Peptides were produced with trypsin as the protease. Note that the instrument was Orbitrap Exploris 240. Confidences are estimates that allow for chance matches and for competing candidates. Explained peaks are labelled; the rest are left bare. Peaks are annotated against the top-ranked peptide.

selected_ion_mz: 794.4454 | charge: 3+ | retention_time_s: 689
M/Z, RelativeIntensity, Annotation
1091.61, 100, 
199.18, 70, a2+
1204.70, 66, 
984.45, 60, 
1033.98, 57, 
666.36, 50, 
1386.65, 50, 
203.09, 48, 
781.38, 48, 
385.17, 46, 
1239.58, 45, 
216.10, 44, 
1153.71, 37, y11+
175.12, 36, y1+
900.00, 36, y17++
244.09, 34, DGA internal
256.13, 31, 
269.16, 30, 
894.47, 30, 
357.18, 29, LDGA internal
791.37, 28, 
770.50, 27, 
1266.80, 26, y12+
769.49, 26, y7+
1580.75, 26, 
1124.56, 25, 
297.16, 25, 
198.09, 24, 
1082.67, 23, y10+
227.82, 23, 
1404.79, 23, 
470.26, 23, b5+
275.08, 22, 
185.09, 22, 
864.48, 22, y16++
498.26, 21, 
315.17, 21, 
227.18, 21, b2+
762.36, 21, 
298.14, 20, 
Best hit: LLDGALADM[+15.9949]QAIAGQKPVLTLAR
How sure: very likely, 90%
Also possible: -
PTMs: oxidation on M9 | Molecular formula: C104H181N29O32S | Monoisotopic mass: 2380.3148 Da | Mass error: -0.2 ppm | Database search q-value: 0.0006